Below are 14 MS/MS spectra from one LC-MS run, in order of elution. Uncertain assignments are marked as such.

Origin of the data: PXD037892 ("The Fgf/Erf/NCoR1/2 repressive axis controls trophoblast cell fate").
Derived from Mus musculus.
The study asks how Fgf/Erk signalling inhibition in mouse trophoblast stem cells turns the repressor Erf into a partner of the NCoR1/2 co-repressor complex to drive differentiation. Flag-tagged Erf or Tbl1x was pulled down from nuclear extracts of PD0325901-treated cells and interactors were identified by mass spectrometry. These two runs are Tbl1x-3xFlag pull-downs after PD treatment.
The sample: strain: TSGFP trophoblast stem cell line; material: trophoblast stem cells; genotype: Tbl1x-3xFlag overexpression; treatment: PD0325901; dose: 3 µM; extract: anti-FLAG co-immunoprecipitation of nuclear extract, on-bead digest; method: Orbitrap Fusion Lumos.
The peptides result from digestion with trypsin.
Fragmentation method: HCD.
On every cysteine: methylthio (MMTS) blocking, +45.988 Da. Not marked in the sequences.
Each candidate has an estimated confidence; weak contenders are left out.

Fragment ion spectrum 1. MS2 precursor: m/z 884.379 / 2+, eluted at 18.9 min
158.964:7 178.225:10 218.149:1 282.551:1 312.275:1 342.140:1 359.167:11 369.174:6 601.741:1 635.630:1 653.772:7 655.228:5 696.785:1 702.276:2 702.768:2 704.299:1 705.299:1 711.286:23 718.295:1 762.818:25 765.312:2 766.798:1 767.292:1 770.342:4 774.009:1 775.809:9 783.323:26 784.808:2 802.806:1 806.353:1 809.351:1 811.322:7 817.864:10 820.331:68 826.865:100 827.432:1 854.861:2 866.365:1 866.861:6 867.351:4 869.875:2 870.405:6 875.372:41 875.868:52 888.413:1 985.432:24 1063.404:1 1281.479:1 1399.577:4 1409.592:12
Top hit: DSRPSQAAGDNQGDEAK and a sodium ion in place of a proton (+21.982 Da), position not fixed by the fragments
Confidence: 40%
Assignments:
m/z 218.149: y(2)
m/z 342.140: b(3)-17
m/z 359.167: b(3)
m/z 369.174: y(3)
m/z 696.785: y(14)-17^2
m/z 705.299: y(14)^2
m/z 765.312: y(7)-18
m/z 766.798: b(15)-18^2
m/z 767.292: b(15)-17^2
m/z 775.809: b(15)^2
m/z 783.323: y(7)
m/z 802.806: b(16)-17^2
m/z 811.322: b(16)^2
m/z 817.864: y(16)-18^2
m/z 826.865: y(16)^2
m/z 870.405: b(9)
m/z 875.372: precursor-18^2
m/z 875.868: precursor-17^2
m/z 985.432: b(10)
m/z 1399.577: b(14)
m/z 1409.592: y(14)

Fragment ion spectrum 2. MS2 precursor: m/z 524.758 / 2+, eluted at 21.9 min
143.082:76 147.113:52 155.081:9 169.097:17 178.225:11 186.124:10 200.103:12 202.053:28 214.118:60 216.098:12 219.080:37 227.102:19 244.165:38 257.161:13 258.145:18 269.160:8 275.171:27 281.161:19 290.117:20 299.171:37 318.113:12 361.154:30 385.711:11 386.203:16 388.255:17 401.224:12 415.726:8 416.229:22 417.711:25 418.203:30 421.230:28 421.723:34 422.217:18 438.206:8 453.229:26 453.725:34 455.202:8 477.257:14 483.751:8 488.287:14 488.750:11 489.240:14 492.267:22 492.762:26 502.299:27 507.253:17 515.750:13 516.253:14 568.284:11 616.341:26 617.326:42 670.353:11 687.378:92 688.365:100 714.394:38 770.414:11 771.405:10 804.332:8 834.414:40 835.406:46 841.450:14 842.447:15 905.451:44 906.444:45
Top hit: AAAM(ox)AN(deam)NLQK
Confidence: 90%
Lower-ranked matches: AAAM(ox)ANN(deam)LQK (confidence 5%)
Same sequence; the site is what is uncertain.
Formula: C42H73N13O16S; Share of listed intensity explained: 51%; From protein: RNA-binding protein 39 (Rbm39, Q8VH51)
Assignments for the first candidate:
m/z 143.082: b(2)
m/z 147.113: y(1)
m/z 186.124: a(3)
m/z 214.118: b(3)
m/z 219.080: int(AM(ox))
m/z 257.161: y(2)-18
m/z 258.145: y(2)-17
m/z 275.171: y(2)
m/z 290.117: int(AAM(ox))
m/z 361.154: b(4)
m/z 386.203: y(7)-64^2
m/z 388.255: y(3)
m/z 418.203: y(7)^2
m/z 421.723: y(8)-64^2
m/z 453.725: y(8)^2
m/z 489.240: y(9)^2
m/z 492.762: precursor-64^2
m/z 502.299: y(4)
m/z 515.750: precursor-18^2
m/z 516.253: precursor-18^2+i
m/z 617.326: y(5)
m/z 688.365: y(6)
m/z 771.405: y(7)-64
m/z 835.406: y(7)
m/z 906.444: y(8)

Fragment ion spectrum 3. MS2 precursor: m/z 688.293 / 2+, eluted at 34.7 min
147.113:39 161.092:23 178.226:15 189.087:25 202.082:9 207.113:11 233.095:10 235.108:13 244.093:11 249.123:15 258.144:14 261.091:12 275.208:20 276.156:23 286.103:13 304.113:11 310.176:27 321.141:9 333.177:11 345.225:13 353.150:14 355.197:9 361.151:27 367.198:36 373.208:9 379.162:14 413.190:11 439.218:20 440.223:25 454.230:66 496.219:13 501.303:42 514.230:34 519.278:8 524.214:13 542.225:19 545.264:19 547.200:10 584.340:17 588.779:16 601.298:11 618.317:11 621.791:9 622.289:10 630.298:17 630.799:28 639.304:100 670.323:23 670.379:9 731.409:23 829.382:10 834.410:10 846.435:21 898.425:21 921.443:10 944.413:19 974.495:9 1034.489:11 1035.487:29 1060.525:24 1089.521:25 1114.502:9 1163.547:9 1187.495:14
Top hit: TSDQDFT(ph)PEKK
Confidence: 99%
Formula: C55H87N14O25P; Share of listed intensity explained: 39%; From protein: Hepatoma-derived growth factor-related protein 2 (Hdgfl2, Q3UMU9)
Assignments:
m/z 147.113: y(1)
m/z 161.092: a(2)
m/z 189.087: b(2)
m/z 275.208: y(2)
m/z 286.103: b(3)-18
m/z 304.113: b(3)
m/z 355.197: int(PEK)
m/z 501.303: y(4)
m/z 545.264: y(9)-98^2
m/z 547.200: b(5)
m/z 584.340: y(5)-98
m/z 588.779: y(10)-98^2
m/z 639.304: precursor-98^2
m/z 731.409: y(6)-98
m/z 829.382: y(6)
m/z 846.435: y(7)-98
m/z 944.413: y(7)
m/z 974.495: y(8)-98
m/z 1089.521: y(9)-98
m/z 1187.495: y(9)

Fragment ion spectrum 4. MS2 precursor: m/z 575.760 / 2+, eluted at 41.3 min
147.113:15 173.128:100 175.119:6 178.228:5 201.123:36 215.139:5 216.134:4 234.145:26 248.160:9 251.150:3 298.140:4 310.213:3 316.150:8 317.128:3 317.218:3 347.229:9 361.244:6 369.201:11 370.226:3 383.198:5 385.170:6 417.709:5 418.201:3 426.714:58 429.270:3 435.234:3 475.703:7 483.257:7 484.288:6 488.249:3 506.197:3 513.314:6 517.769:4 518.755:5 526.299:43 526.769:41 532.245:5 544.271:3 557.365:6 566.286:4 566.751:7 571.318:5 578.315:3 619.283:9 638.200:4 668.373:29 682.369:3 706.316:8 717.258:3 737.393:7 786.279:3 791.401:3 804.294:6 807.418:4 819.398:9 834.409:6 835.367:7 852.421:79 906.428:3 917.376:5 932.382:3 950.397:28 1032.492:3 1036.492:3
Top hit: SLDS(ph)PSHISK
Confidence: 99%
Formula: C45H76N13O20P; Share of listed intensity explained: 76%; From protein: Kinesin-like protein KIF20B (Kif20b, Q80WE4)
Assignments:
m/z 147.113: y(1)
m/z 173.128: a(2)
m/z 201.123: b(2)
m/z 216.134: y(2)-18
m/z 234.145: y(2)
m/z 251.150: int(HI)
m/z 298.140: b(3)-18
m/z 316.150: b(3)
m/z 347.229: y(3)
m/z 369.201: y(7)-98^2
m/z 385.170: b(4)-98
m/z 426.714: y(8)-98^2
m/z 435.234: int(PSHI)
m/z 475.703: y(8)^2
m/z 483.257: y(9)-98^2
m/z 484.288: y(4)
m/z 526.769: precursor-98^2
m/z 532.245: y(9)^2
m/z 566.751: precursor-18^2
m/z 571.318: y(5)
m/z 668.373: y(6)
m/z 706.316: b(7)-98
m/z 737.393: y(7)-98
m/z 786.279: b(7)-18
m/z 804.294: b(7)
m/z 819.398: b(8)-98
m/z 835.367: y(7)
m/z 852.421: y(8)-98
m/z 906.428: b(9)-98
m/z 917.376: b(8)
m/z 932.382: y(8)-18
m/z 950.397: y(8)

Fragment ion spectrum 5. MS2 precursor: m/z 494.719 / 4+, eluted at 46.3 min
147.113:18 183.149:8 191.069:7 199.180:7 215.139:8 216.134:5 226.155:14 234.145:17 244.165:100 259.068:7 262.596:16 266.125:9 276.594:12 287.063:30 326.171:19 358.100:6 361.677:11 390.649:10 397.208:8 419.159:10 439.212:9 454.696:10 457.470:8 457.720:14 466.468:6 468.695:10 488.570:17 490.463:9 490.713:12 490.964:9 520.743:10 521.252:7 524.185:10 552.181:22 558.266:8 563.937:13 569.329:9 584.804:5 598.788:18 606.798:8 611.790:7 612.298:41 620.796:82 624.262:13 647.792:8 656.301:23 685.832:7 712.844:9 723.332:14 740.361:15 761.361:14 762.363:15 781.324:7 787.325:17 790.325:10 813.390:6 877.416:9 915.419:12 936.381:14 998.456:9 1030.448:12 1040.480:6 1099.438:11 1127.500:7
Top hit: CHAGHLN(deam)GVYHQGGTYSK
Confidence: 99%
Formula: C84H122N26O26S2; Share of listed intensity explained: 51%; From protein: Fibrinogen gamma chain (Fgg, Q8VCM7)
Assignments:
m/z 147.113: y(1)
m/z 216.134: y(2)-18
m/z 234.145: y(2)
m/z 259.068: a(2)
m/z 266.125: int(HQ)
m/z 276.594: b(5)^2
m/z 287.063: b(2)
m/z 358.100: b(3)
m/z 361.677: y(7)-18^2
m/z 390.649: b(7)^2
m/z 397.208: y(3)
m/z 419.159: b(8)^2
m/z 439.212: y(8)^2
m/z 457.470: y(17)^4
m/z 457.720: y(17)^4+i
m/z 468.695: b(9)^2
m/z 490.463: precursor-17^4
m/z 490.713: precursor-17^4+i
m/z 490.964: precursor-17^4+2i
m/z 520.743: y(9)^2
m/z 521.252: y(14)^3
m/z 524.185: a(5)
m/z 552.181: b(5)
m/z 563.937: y(16)^3
m/z 598.788: y(11)^2
m/z 612.298: y(6)
m/z 647.792: y(12)-17^2
m/z 656.301: y(12)^2
m/z 712.844: y(13)^2
m/z 723.332: y(7)-17
m/z 740.361: y(7)
m/z 781.324: b(15)-18^2
m/z 790.325: b(15)^2
m/z 877.416: y(8)
m/z 936.381: b(9)
m/z 1040.480: y(9)
m/z 1099.438: b(10)

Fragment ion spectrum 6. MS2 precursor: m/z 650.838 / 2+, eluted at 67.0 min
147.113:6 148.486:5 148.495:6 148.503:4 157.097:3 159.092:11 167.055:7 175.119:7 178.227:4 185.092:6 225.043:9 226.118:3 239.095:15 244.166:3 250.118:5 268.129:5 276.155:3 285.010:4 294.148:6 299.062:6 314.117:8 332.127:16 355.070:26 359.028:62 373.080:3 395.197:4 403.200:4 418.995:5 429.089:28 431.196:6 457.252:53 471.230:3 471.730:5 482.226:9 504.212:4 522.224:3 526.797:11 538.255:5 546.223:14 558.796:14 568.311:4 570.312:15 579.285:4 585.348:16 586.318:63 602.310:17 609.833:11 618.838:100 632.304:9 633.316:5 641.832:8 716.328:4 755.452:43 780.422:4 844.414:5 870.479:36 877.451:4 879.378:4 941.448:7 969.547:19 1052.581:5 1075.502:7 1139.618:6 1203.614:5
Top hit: PSM(ox)VDGLKPGQR
Confidence: 99%
Formula: C54H93N17O18S; Share of listed intensity explained: 54%; From protein: DNA topoisomerase 2-alpha (Top2a, Q01320)
Assignments:
m/z 157.097: a(2)
m/z 175.119: y(1)
m/z 185.092: b(2)
m/z 268.129: b(3)-64
m/z 314.117: b(3)-18
m/z 332.127: b(3)
m/z 403.200: a(4)
m/z 431.196: b(4)
m/z 457.252: y(4)
m/z 482.226: b(5)-64
m/z 526.797: y(10)-64^2
m/z 546.223: b(5)
m/z 558.796: y(10)^2
m/z 570.312: y(11)-64^2
m/z 585.348: y(5)
m/z 602.310: y(11)^2
m/z 618.838: precursor-64^2
m/z 641.832: precursor-18^2
m/z 716.328: b(7)
m/z 755.452: y(7)
m/z 780.422: b(8)-64
m/z 870.479: y(8)
m/z 969.547: y(9)
m/z 1052.581: y(10)-64
m/z 1139.618: y(11)-64
m/z 1203.614: y(11)

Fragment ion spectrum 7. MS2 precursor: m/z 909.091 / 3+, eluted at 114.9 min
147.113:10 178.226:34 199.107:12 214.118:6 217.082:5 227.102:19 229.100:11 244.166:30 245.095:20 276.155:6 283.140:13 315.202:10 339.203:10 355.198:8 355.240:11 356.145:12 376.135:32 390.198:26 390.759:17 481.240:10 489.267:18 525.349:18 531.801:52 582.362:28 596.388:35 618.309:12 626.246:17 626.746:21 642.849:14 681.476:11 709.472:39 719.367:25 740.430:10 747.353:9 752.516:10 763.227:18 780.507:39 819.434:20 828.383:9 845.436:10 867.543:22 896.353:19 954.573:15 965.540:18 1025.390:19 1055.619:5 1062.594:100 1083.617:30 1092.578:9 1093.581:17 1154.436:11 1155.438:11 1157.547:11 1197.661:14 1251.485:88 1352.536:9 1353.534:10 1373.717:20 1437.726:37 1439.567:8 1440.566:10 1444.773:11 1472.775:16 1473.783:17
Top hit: RLAALALASSENSSTPEECEEVNEK isolated at M+2
Confidence: 99%
Formula: C110H183N31O45S2; Share of listed intensity explained: 56%; From protein: Nucleolar protein 56 (Nop56, Q9D6Z1)
Assignments:
m/z 147.113: y(1)
m/z 199.107: int(TP)
m/z 214.118: int(VN)
m/z 217.082: int(SE)
m/z 227.102: int(PE)
m/z 276.155: y(2)
m/z 355.240: b(7)^2
m/z 356.145: int(PEE)
m/z 390.198: y(3)
m/z 390.759: b(8)^2
m/z 489.267: y(4)
m/z 525.349: b(5)
m/z 596.388: b(6)
m/z 618.309: y(5)
m/z 626.246: y(10)^2
m/z 626.746: y(10)^2+i
m/z 642.849: b(13)^2
m/z 681.476: a(7)
m/z 709.472: b(7)
m/z 747.353: y(6)
m/z 752.516: a(8)
m/z 763.227: int(PEECEE)
m/z 780.507: b(8)
m/z 867.543: b(9)
m/z 896.353: y(7)
m/z 954.573: b(10)
m/z 1025.390: y(8)
m/z 1055.619: a(11)
m/z 1083.617: b(11)
m/z 1154.436: y(9)
m/z 1155.438: y(9)+i
m/z 1197.661: b(12)
m/z 1251.485: y(10)
m/z 1352.536: y(11)
m/z 1353.534: y(11)+i
m/z 1439.567: y(12)
m/z 1440.566: y(12)+i
m/z 1444.773: a(15)
m/z 1472.775: b(15)
m/z 1473.783: b(15)+i

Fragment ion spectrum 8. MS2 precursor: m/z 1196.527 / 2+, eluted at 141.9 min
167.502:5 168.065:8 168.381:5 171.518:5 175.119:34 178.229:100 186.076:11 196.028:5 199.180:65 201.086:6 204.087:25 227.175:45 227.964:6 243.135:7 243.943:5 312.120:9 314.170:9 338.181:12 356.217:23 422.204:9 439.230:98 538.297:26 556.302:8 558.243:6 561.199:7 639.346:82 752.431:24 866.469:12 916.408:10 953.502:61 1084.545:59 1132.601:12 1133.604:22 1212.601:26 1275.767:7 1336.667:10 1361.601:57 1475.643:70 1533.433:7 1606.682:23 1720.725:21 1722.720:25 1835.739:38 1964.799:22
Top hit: LIEAEDNMNCQMSNITVTYR isolated at M+1
Confidence: 99%
Formula: C97H159N27O35S4; Share of listed intensity explained: 75%; From protein: Small nuclear ribonucleoprotein Sm D3 (Snrpd3, P62320)
Assignments:
m/z 175.119: y(1)
m/z 199.180: a(2)
m/z 201.086: int(EA)
m/z 227.175: b(2)
m/z 243.135: int(IE)
m/z 314.170: int(IEA)
m/z 338.181: y(2)
m/z 356.217: b(3)
m/z 422.204: y(3)-17
m/z 439.230: y(3)
m/z 538.297: y(4)
m/z 556.302: b(5)
m/z 639.346: y(5)
m/z 752.431: y(6)
m/z 866.469: y(7)
m/z 916.408: b(8)
m/z 953.502: y(8)
m/z 1084.545: y(9)
m/z 1212.601: y(10)
m/z 1361.601: y(11)
m/z 1475.643: y(12)
m/z 1606.682: y(13)
m/z 1720.725: y(14)
m/z 1835.739: y(15)
m/z 1964.799: y(16)

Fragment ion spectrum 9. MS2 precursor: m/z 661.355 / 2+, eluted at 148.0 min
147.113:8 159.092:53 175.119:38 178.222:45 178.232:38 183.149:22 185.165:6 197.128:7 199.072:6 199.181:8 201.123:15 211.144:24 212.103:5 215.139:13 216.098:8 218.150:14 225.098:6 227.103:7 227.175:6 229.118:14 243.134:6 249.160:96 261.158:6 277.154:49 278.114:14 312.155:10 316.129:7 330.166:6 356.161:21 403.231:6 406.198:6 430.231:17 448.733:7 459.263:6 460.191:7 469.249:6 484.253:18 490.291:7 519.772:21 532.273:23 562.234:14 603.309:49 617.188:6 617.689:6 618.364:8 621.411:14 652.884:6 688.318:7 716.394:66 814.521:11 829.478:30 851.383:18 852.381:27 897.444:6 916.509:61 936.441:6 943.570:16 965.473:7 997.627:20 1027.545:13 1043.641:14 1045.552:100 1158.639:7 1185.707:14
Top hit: YLQ(deam)SLLAEVER
Confidence: 99%
Formula: C59H96N14O20; Share of listed intensity explained: 51%; From protein: Luc7-like protein 3 (Luc7l3, Q5SUF2)
Assignments:
m/z 175.119: y(1)
m/z 199.181: int(LL-28)
m/z 201.123: int(SL)
m/z 215.139: int(LQ(deam)-28)
m/z 227.175: int(LL)
m/z 229.118: int(EV)
m/z 243.134: int(LQ(deam))
m/z 249.160: a(2)
m/z 277.154: b(2)
m/z 312.155: int(LQ(deam)S-18)
m/z 330.166: int(LQ(deam)S)
m/z 403.231: y(3)
m/z 406.198: b(3)
m/z 532.273: y(4)
m/z 603.309: y(5)
m/z 716.394: y(6)
m/z 829.478: y(7)
m/z 916.509: y(8)
m/z 1027.545: y(9)-18
m/z 1045.552: y(9)
m/z 1158.639: y(10)

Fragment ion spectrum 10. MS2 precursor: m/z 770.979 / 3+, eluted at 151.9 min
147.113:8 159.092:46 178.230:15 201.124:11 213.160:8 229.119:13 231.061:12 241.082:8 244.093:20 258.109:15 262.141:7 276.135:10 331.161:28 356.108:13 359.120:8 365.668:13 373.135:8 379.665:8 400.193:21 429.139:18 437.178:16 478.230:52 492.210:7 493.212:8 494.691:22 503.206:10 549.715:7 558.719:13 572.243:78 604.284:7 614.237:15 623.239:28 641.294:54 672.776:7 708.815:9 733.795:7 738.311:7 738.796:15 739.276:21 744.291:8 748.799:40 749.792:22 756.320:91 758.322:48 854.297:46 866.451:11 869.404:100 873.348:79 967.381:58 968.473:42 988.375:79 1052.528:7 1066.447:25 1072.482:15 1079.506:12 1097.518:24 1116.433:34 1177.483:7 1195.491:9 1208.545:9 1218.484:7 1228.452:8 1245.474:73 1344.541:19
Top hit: GRADGDWDDQEVLDYFS(ph)DK
Confidence: 98%
Formula: C96H136N25O40P; Share of listed intensity explained: 83%; From protein: Bcl-2-associated transcription factor 1 (Bclaf1, Q8K019)
Assignments:
m/z 147.113: y(1)
m/z 159.092: W immonium
m/z 201.124: int(EV-28)
m/z 213.160: int(VL)
m/z 229.119: int(EV)
m/z 231.061: int(DD)
m/z 244.093: int(DQ)
m/z 258.109: int(QE)
m/z 262.141: y(2)
m/z 331.161: y(3)-98
m/z 359.120: int(DDQ)
m/z 373.135: int(DQE)
m/z 379.665: b(7)^2
m/z 400.193: b(4)
m/z 429.139: y(3)
m/z 437.178: b(8)^2
m/z 478.230: y(4)-98
m/z 494.691: b(9)^2
m/z 549.715: b(10)-18^2
m/z 558.719: b(10)^2
m/z 572.243: b(6)
m/z 614.237: b(11)-18^2
m/z 623.239: b(11)^2
m/z 641.294: y(5)-98
m/z 672.776: b(12)^2
m/z 739.276: y(5)
m/z 756.320: y(6)-98
m/z 758.322: b(7)
m/z 854.297: y(6)
m/z 869.404: y(7)-98
m/z 873.348: b(8)
m/z 967.381: y(7)
m/z 968.473: y(8)-98
m/z 988.375: b(9)
m/z 1066.447: y(8)
m/z 1097.518: y(9)-98
m/z 1116.433: b(10)
m/z 1177.483: y(9)-18
m/z 1195.491: y(9)
m/z 1228.452: b(11)-17
m/z 1245.474: b(11)
m/z 1344.541: b(12)

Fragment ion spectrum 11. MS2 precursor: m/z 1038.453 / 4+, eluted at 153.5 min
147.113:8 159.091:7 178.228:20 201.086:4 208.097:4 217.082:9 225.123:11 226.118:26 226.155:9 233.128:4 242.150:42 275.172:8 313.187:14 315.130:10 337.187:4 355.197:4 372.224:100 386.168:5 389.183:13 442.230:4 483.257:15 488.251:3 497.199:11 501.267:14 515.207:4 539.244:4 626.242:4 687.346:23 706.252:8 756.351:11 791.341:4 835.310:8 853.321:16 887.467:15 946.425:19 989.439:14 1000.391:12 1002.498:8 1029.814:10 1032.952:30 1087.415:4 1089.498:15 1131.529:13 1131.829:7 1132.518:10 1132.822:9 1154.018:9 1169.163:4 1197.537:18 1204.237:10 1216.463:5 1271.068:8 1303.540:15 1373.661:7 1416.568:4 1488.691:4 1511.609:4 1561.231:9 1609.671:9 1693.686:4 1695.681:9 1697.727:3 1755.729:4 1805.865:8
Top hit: IQAENAEPKDECSFFSELSSGSEEDNKEDSIWEPQK isolated at M+2
Confidence: 99%
Formula: C175H262N44O69S2; Share of listed intensity explained: 67%; From protein: S1 RNA-binding domain-containing protein 1 (Srbd1, Q497V5)
Assignments:
m/z 147.113: y(1)
m/z 159.091: W immonium
m/z 201.086: int(AE)
m/z 217.082: int(SE)
m/z 225.123: b(2)-17
m/z 226.118: int(PQ)
m/z 226.155: int(PK)
m/z 242.150: b(2)
m/z 275.172: y(2)
m/z 313.187: b(3)
m/z 315.130: int(AEN)
m/z 355.197: y(3)-17
m/z 372.224: y(3)
m/z 386.168: int(AENA)
m/z 442.230: b(4)
m/z 483.257: y(4)-18
m/z 501.267: y(4)
m/z 539.244: b(5)-17
m/z 687.346: y(5)
m/z 706.252: int(PKDECS)
m/z 756.351: b(7)
m/z 887.467: y(7)
m/z 989.439: y(17)^2
m/z 1002.498: y(8)
m/z 1032.952: y(18)^2
m/z 1089.498: y(19)^2
m/z 1131.529: y(9)
m/z 1131.829: y(29)^3
m/z 1154.018: y(20)^2
m/z 1197.537: y(21)^2
m/z 1271.068: y(22)^2
m/z 1373.661: y(11)
m/z 1488.691: y(12)
m/z 1755.729: b(15)

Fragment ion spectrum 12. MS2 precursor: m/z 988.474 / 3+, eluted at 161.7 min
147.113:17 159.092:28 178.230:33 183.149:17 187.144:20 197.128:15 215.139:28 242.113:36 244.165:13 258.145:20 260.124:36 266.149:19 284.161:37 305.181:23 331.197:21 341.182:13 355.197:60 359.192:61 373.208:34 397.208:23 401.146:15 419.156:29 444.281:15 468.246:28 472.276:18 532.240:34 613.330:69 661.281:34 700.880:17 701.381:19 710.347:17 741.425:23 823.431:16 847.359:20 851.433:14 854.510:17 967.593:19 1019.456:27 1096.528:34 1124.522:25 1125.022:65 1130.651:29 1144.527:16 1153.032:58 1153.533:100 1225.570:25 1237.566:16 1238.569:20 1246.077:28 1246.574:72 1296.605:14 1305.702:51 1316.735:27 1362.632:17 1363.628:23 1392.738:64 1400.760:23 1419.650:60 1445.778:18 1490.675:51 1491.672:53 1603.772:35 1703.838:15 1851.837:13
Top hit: ITSAVWGPLGECVIAGHESGELNQYSAK isolated at M+1
Confidence: 99%
Formula: C129H200N34O42S2; Share of listed intensity explained: 65%; From protein: Eukaryotic translation initiation factor 3 subunit I (Eif3i, Q9QZD9)
Assignments:
m/z 147.113: y(1)
m/z 159.092: W immonium
m/z 187.144: a(2)
m/z 197.128: b(2)-18
m/z 215.139: b(2)
m/z 242.113: int(TSA-18)
m/z 258.145: int(SAV)
m/z 260.124: int(TSA)
m/z 284.161: b(3)-18
m/z 305.181: y(3)
m/z 355.197: b(4)-18
m/z 359.192: int(TSAV)
m/z 373.208: b(4)
m/z 397.208: int(PLGE)
m/z 444.281: a(5)
m/z 468.246: y(4)
m/z 472.276: b(5)
m/z 710.347: y(6)
m/z 823.431: y(7)
m/z 1019.456: y(19)^2
m/z 1096.528: y(10)
m/z 1124.522: y(21)^2
m/z 1125.022: y(21)^2+i
m/z 1144.527: y(22)-17^2
m/z 1153.032: y(22)^2
m/z 1153.533: y(22)^2+i
m/z 1225.570: y(11)
m/z 1237.566: y(23)-17^2
m/z 1246.077: y(23)^2
m/z 1246.574: y(23)^2+i
m/z 1362.632: y(12)
m/z 1363.628: y(12)+i
m/z 1419.650: y(13)
m/z 1490.675: y(14)
m/z 1491.672: y(14)+i
m/z 1603.772: y(15)
m/z 1851.837: y(17)

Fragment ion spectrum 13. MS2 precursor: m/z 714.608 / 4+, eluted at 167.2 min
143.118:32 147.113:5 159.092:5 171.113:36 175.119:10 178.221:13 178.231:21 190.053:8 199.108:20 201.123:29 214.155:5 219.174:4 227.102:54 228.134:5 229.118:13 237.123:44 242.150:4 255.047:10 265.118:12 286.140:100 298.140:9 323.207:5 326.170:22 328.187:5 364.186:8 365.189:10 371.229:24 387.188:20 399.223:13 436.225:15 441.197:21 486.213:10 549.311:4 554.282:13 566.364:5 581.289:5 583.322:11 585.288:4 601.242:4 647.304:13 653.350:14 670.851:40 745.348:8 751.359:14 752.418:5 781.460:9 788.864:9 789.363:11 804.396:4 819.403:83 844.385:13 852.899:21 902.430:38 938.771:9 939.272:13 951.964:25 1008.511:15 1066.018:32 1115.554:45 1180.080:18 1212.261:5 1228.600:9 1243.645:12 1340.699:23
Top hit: GLDIPEVDLVVQSCPPKDVESYIHR isolated at M+1
Confidence: 99%
Formula: C125H200N32O40S2; Share of listed intensity explained: 74%; From protein: Nucleolar RNA helicase 2 (Ddx21, Q9JIK5)
Assignments:
m/z 143.118: a(2)
m/z 171.113: b(2)
m/z 175.119: y(1)
m/z 199.108: int(PE-28)
m/z 201.123: int(LD-28)
m/z 227.102: int(PE)
m/z 228.134: int(VQ)
m/z 229.118: int(LD)
m/z 286.140: b(3)
m/z 323.207: int(PPK)
m/z 326.170: int(DIP)
m/z 328.187: int(VDL)
m/z 364.186: int(SYI)
m/z 371.229: a(4)
m/z 399.223: b(4)
m/z 441.197: int(PEVD)
m/z 554.282: int(PEVDL)
m/z 653.350: int(PEVDLV)
m/z 670.851: y(11)^2
m/z 745.348: y(12)^2
m/z 788.864: y(13)^2
m/z 789.363: y(13)^2+i
m/z 804.396: y(6)
m/z 819.403: y(21)^3
m/z 844.385: y(14)-17^2
m/z 852.899: y(14)^2
m/z 902.430: y(15)^2
m/z 951.964: y(16)^2
m/z 1008.511: y(17)^2
m/z 1066.018: y(18)^2
m/z 1115.554: y(19)^2
m/z 1180.080: y(20)^2
m/z 1228.600: y(21)^2
m/z 1243.645: y(10)
m/z 1340.699: y(11)

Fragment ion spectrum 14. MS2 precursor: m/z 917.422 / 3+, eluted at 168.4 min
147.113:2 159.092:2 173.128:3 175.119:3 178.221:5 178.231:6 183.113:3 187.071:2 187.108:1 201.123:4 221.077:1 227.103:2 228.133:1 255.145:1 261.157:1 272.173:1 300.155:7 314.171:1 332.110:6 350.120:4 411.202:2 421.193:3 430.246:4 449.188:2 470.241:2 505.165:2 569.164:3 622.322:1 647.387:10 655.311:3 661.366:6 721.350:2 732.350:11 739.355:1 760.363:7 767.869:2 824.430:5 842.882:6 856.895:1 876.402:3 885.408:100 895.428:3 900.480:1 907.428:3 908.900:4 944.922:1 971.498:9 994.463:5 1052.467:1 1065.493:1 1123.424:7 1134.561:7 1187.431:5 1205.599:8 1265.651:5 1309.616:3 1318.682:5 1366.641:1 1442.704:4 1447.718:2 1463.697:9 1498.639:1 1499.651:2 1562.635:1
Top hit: VTCVVVDVSEDDPDVHVSWFVDNK isolated at M+1
Confidence: 90%
Formula: C120H181N29O41S2; Share of listed intensity explained: 14%
Assignments:
m/z 147.113: y(1)
m/z 159.092: W immonium
m/z 173.128: a(2)
m/z 183.113: b(2)-18
m/z 201.123: b(2)
m/z 261.157: y(2)
m/z 332.110: b(3)-18
m/z 350.120: b(3)
m/z 421.193: a(4)
m/z 449.188: b(4)
m/z 622.322: y(5)
m/z 895.428: y(7)
m/z 944.922: y(16)^2
m/z 994.463: y(17)^2
m/z 1442.704: y(12)